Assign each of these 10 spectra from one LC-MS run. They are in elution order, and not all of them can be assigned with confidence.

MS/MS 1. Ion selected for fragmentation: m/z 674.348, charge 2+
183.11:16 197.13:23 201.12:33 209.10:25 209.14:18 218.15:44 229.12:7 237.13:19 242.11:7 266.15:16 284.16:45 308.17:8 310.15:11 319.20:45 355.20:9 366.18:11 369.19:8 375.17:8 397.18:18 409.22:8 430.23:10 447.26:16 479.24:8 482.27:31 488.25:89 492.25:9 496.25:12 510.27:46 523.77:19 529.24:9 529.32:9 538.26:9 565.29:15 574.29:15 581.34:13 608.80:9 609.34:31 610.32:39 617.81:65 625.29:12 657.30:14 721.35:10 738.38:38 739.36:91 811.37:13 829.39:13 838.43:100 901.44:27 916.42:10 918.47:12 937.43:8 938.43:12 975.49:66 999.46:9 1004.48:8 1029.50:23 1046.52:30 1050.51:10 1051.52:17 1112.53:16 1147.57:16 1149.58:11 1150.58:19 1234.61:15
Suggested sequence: ISTAHVEYQTAK
Chance of being right: 99%
Molecular formula: C59H94N16O20
Monoisotopic mass: 1346.6830 Da
Backbone bonds with an ion: 10 of 11
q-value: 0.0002
Measured neutral mass: 1346.681 Da
Termini: one end was not made by the enzyme
Fragment annotation: y7 = 838.43 | y6 = 739.36 | y8++ = 488.25 | y8 = 975.49 | y11++ = 617.81 | b5 = 510.27 | y3 = 319.20 | b3-H2O = 284.16 | y2 = 218.15 | y5 = 610.32 | b7 = 738.38 | b2 = 201.12 | a5 = 482.27 | b6 = 609.34 | y9 = 1046.52 | b8 = 901.44 | int. AH = 209.10 | b9 = 1029.50 | y9++ = 523.77 | int. HV = 237.13 | int. HV-CO = 209.14 | int. STAH = 397.18 | b2-H2O = 183.11 | y4 = 447.26 | y10 = 1147.57 | b10-H2O = 1112.53 | y11 = 1234.61 | y10-H2O++ = 565.29 | y10++ = 574.29 | a6 = 581.34 | int. TAH = 310.15 | int. HVE = 366.18 | y6-H2O = 721.35 | y4-NH3 = 430.23 | b5-H2O = 492.25 | int. HVEY = 529.24 | y11-H2O++ = 608.80 | b4-H2O = 355.20 | int. TAHV = 409.22 | y8-H2O++ = 479.24 | int. AHV = 308.17 | int. VE = 229.12

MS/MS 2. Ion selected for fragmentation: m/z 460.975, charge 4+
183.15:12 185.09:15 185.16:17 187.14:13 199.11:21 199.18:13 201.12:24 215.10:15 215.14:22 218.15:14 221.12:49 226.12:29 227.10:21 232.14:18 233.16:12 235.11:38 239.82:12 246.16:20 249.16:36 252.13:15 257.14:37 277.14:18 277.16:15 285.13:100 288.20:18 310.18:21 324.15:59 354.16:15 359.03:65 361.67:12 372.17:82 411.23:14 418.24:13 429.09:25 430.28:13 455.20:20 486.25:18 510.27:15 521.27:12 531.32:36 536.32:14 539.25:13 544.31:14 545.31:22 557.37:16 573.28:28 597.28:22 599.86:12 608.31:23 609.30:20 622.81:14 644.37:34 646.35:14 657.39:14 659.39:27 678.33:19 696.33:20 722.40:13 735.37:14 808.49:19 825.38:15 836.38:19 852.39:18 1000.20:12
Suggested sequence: HFSPQVHRPEW(ox)NYK
Chance of being right: 70%
Next best: other (30%)
Measured neutral mass: 1839.871 Da
Fragment annotation: b2 = 285.13 | b3 = 372.17 | a2 = 257.14 | y8++ = 573.28 | b10++ = 608.31 | b5 = 597.28 | y2 = 310.18 | b6-H2O = 678.33 | b8-H2O++ = 486.25 | y6 = 852.39 | b3-H2O = 354.16 | y11++ = 735.37 | y9++ = 622.81

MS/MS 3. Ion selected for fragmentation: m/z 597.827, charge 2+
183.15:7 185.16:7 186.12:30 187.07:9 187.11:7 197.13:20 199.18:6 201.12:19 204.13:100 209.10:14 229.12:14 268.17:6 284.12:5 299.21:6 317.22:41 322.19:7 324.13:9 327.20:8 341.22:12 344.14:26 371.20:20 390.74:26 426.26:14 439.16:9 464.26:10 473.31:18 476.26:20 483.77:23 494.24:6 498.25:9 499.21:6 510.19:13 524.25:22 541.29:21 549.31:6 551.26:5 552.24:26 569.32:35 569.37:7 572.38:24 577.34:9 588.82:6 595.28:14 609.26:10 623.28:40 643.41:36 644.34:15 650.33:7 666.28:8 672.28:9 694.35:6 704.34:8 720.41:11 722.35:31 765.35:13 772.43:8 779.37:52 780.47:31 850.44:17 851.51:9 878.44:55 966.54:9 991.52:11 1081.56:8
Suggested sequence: IDDAHAVGVIGK
Chance of being right: 99%
Molecular formula: C52H87N15O17
Monoisotopic mass: 1193.6404 Da
Backbone bonds with an ion: 10 of 11
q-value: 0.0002
Measured neutral mass: 1193.639 Da
Termini: one end was not made by the enzyme
Fragment annotation: y2 = 204.13 | b9 = 878.44 | b8 = 779.37 | y3 = 317.22 | b6 = 623.28 | y7 = 643.41 | b7 = 722.35 | y8 = 780.47 | y2-H2O = 186.12 | b3 = 344.14 | y8++ = 390.74 | b5 = 552.24 | y6 = 572.38 | y10++ = 483.77 | a5 = 524.25 | y11++ = 541.29 | a2 = 201.12 | y5 = 473.31 | a9 = 850.44 | a6 = 595.28 | y9++ = 426.26 | b2 = 229.12 | int. AH = 209.10 | b10 = 991.52 | int. DDAH = 439.16 | y10 = 966.54 | int. DA = 187.07 | y9 = 851.51 | int. DAH = 324.13 | y11 = 1081.56 | int. AVGV = 327.20 | b7-H2O = 704.34 | y2-NH3 = 187.11 | parent-H2O++ = 588.82 | a7 = 694.35 | y3-H2O = 299.21

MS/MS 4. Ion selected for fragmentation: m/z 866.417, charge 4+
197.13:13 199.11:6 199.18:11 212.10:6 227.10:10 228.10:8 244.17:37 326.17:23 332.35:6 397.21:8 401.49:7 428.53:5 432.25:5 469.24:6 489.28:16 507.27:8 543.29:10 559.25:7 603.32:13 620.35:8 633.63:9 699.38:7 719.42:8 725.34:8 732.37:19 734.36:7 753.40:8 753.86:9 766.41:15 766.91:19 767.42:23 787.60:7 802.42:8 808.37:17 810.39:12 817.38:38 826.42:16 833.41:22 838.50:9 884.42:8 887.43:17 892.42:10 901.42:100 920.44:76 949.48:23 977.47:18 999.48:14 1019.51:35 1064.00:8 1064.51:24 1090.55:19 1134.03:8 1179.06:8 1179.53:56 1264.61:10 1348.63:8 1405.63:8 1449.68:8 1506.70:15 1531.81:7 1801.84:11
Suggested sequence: KLMSYDEPEREAPSPAPVEASSAVSTENGSGIR as its M+1 isotope
Chance of being right: 90%
Molecular formula: C145H233N41O55S
Monoisotopic mass: 3460.6416 Da
Backbone bonds with an ion: 15 of 32
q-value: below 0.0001
Measured neutral mass: 3461.639 Da (M+1 peak)
Fragment annotation: b16++ = 901.42 | y9 = 920.44 | b14++ = 817.38 | y10 = 1019.51 | y20-H2O++ = 949.48 | int. PVE = 326.17 | y8 = 833.41 | y7 = 732.37 | y11 = 1090.55 | b14-H2O++ = 808.37 | y5 = 489.28 | b29-H2O++ = 1506.70 | b18++ = 999.48 | y6 = 603.32 | int. PV = 197.13 | b16 = 1801.84 | int. EP = 227.10 | b16-H2O++ = 892.42 | y13 = 1264.61 | b17+++ = 633.63 | b12++ = 725.34 | int. APVE = 397.21 | b19++ = 1064.00 | b12 = 1449.68 | b21-H2O++ = 1134.03 | int. EP-CO = 199.11 | y4 = 432.25

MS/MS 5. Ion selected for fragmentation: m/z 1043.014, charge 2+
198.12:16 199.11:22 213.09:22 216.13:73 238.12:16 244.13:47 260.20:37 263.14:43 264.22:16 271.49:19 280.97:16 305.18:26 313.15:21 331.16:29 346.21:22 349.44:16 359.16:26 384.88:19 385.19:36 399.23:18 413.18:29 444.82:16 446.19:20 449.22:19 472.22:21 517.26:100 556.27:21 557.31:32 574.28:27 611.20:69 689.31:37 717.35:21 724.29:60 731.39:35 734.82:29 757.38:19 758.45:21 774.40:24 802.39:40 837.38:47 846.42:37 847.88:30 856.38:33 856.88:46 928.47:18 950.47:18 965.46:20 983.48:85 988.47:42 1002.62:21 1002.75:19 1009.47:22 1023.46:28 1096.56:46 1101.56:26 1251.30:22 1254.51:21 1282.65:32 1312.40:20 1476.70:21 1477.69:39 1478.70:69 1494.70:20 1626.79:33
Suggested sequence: SGVSKDDLWIHDENDLIK as its M+1 isotope
Chance of being right: 90%
Molecular formula: C91H142N24O32
Monoisotopic mass: 2083.0222 Da
Backbone bonds with an ion: 11 of 17
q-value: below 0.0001
Measured neutral mass: 2084.013 Da (M+1 peak)
Fragment annotation: y8 = 983.48 | a3 = 216.13 | b3 = 244.13 | y9 = 1096.56 | b15++ iso1 = 856.88 | b9 = 988.47 | b8 = 802.39 | y2 = 260.20 | b7 = 689.31 | y7 = 846.42 | y6 = 731.39 | b15++ = 856.38 | y10 = 1282.65 | b15-NH3++ = 847.88 | b4 = 331.16 | b6 = 574.28 | int. KDD = 359.16 | b10 = 1101.56 | a8 = 774.40 | b4-H2O = 313.15 | b6-H2O = 556.27 | int. SKDD = 446.19

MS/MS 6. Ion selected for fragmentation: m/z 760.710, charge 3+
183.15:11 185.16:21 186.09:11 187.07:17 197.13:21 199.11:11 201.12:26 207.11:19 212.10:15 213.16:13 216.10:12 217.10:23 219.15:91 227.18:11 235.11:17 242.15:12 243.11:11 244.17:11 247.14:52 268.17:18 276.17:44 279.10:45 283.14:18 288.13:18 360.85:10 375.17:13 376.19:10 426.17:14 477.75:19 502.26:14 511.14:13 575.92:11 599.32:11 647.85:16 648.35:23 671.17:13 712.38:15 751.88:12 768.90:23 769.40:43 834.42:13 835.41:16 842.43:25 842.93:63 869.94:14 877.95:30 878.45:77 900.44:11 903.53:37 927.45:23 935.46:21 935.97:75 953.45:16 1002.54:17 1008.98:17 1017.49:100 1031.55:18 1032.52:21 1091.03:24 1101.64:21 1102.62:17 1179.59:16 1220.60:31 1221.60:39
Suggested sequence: VFYDAFNQ(deam)VIEHGTRPETR
Chance of being right: 65%
Next best: VFYDAFN(deam)QVIEHGTRPETR (10%); other (25%)
Too few site-determining ions to place the modification firmly.
Measured neutral mass: 2279.108 Da
Fragment annotation for the first candidate: y17++ = 1017.49 | a2 = 219.15 | y15++ = 878.45 | y16++ = 935.97 | y14++ = 842.93 | b2 = 247.14 | int. YD = 279.10 | y2 = 276.17 | y13++ = 769.40 | y18++ = 1091.03 | y11++ iso1 = 648.35 | y16-NH3++ = 927.45 | y8-H2O = 935.46 | int. VI-CO = 185.16 | int. DA = 187.07 | y17-NH3++ = 1008.98 | y11++ = 647.85 | y12++ = 712.38 | int. FYD = 426.17 | y4 = 502.26 | y15-NH3++ = 869.94 | y14-NH3++ = 834.42 | int. VI = 213.16

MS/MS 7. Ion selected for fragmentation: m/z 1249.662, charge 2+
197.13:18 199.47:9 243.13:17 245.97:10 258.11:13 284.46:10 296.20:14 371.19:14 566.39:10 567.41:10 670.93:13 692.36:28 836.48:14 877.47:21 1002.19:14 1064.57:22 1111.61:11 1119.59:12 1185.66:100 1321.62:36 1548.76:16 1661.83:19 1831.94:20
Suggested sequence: IEQPVVGLLNIGEEEGKGPDYLK as its M+1 isotope
Chance of being right: 90%
Molecular formula: C112H181N27O37
Monoisotopic mass: 2496.3112 Da
Backbone bonds with an ion: 8 of 22
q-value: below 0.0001
Measured neutral mass: 2497.309 Da (M+1 peak)
Fragment annotation: y12 = 1321.62 | y6 = 692.36 | y8 = 877.47 | y17 = 1831.94 | y15 = 1661.83 | int. PV = 197.13 | b2 = 243.13 | y14 = 1548.76 | b8 = 836.48 | b3 = 371.19 | int. PVV = 296.20 | int. EQ = 258.11

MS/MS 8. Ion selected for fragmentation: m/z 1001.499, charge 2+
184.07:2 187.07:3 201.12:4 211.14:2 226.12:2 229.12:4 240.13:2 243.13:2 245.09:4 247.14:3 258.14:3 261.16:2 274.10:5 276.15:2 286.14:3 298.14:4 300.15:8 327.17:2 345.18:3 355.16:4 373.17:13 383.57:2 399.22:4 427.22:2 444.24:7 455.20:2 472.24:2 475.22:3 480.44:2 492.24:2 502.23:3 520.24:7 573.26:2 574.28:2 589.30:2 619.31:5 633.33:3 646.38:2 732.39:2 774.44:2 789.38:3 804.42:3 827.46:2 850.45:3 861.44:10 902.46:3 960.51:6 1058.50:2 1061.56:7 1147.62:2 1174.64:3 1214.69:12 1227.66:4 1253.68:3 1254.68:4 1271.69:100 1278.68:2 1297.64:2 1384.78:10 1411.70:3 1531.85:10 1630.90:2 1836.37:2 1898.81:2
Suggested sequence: GLEVIEAHWLFDM(ox)PAEK as its M+1 isotope
Chance of being right: 30%
Next best: other (70%)
Measured neutral mass: 2000.983 Da (M+1 peak)
Fragment annotation: b3 = 300.15 | y4 = 444.24 | b4 = 399.22 | y2-H2O = 258.14 | y8-NH3++ = 475.22 | y8-CH4SO = 902.46 | y7-CH4SO = 789.38 | y4-NH3 = 427.22 | y2 = 276.15 | y5-H2O = 573.26

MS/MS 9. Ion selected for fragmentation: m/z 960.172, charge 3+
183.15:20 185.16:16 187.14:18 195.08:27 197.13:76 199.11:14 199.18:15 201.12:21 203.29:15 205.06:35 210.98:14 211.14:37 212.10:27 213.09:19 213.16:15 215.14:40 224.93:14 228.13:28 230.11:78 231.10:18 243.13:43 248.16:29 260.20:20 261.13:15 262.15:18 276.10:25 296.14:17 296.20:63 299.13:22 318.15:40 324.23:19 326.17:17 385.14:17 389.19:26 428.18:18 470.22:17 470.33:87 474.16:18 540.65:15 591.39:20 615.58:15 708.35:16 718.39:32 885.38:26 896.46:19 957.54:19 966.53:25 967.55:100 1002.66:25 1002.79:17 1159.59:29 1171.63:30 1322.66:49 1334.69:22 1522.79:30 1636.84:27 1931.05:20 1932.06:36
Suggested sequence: TQSEAGM(ox)IIPVVITVYSDKSFTFVTK as its M+1 isotope
Chance of being right: 90%
Molecular formula: C131H209N29O41S
Monoisotopic mass: 2876.4881 Da
Backbone bonds with an ion: 7 of 25
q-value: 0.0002
Measured neutral mass: 2877.494 Da (M+1 peak)
Fragment annotation: b2 = 230.11 | int. PVV = 296.20 | y11 = 1322.66 | int. GM(ox)I = 318.15 | y17 iso1 = 1932.06 | y13 = 1522.79 | y2 = 248.16 | y10 = 1159.59 | b2-H2O = 212.10 | int. AGM(ox)I = 389.19 | int. AGM(ox) = 276.10 | b3-H2O = 299.13 | y17 = 1931.05 | y8 = 957.54 | int. IIP = 324.23 | b2-NH3 = 213.09 | b4-H2O = 428.18

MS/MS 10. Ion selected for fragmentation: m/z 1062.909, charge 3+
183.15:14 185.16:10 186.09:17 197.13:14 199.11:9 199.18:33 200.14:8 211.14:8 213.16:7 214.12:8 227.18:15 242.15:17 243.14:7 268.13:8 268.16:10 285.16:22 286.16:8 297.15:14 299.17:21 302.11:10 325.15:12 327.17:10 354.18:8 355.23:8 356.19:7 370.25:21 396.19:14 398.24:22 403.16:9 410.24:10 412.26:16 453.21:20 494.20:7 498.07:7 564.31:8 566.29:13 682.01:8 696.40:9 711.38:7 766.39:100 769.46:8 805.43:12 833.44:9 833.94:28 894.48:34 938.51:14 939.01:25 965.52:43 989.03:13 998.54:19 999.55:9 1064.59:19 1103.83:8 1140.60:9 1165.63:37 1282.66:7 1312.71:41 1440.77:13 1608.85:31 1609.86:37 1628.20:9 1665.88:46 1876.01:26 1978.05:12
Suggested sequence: LIQGVGAGLVWDTPIGPAQFTVAKPFAFER as its M+1 isotope
Chance of being right: 99%
Molecular formula: C151H229N37O39
Monoisotopic mass: 3184.7073 Da
Backbone bonds with an ion: 15 of 29
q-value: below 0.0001
Measured neutral mass: 3185.705 Da (M+1 peak)
Fragment annotation: y6 = 766.39 | y15 = 1665.88 | y8 = 965.52 | y11 = 1312.71 | y14 iso1 = 1609.86 | y10 = 1165.63 | y7 = 894.48 | a2 = 199.18 | y14 = 1608.85 | y15++ iso1 = 833.94 | y17 = 1876.01 | y17++ iso1 = 939.01 | int. QGV = 285.16 | int. IQGV = 398.24 | int. IQG = 299.17 | y9 = 1064.59 | int. IQ = 242.15 | int. QG = 186.09 | b4 = 412.26 | b2 = 227.18 | int. PAQ = 297.15 | int. PI-CO = 183.15 | y17++ = 938.51 | y18++ = 989.03 | y12 = 1440.77 | int. WD = 302.11 | int. LV-CO = 185.16 | int. PIG = 268.16 | y15++ = 833.44 | int. WDT = 403.16 | b8 = 696.40 | int. TP = 199.11 | int. PIGPAQ = 564.31 | int. AK = 200.14 | int. VW = 286.16 | int. PI = 211.14 | b3 = 355.23 | int. GVG = 214.12 | int. GPAQ = 354.18 | int. LV = 213.16

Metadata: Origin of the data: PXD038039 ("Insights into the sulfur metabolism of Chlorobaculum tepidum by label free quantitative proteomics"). The origin of the sample is Chlorobaculum tepidum TLS. Conditions of this sample: material: whole cell lysate; time: 20 hours post incubation. The enzyme used for digestion was trypsin. Acquired with HCD fragmentation.